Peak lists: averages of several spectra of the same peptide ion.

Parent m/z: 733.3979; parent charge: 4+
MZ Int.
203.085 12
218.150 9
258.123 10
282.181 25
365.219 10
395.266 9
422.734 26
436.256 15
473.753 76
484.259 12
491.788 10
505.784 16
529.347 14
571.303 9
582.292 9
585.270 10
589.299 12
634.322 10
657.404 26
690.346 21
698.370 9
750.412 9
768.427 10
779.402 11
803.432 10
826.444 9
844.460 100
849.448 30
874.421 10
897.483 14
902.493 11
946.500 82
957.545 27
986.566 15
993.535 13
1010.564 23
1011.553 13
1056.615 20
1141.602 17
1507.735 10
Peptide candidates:
1. MAPALLTGNTIVIKPSEFTPN(+0.98)NAIAFAK - 50%
2. MAPALLTGNTIVIKPSEFTPNN(+0.98)AIAFAK - 40%
Localization is not certain.
Peak labels for the first candidate: [(203.09, "b2"), (218.15, "y2"), (282.18, "internal-PAL"), (365.22, "y3"), (395.27, "internal-PALL"), (436.26, "y4"), (473.75, "y9(2+)"), (484.26, "b5"), (582.29, "internal-PN(+0.98)NAIA"), (589.30, "y11-17(2+)"), (849.45, "y8"), (946.50, "y9"), (1507.74, "y14")]

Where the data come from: Sample: Escherichia coli. Fragmentation method: HCD.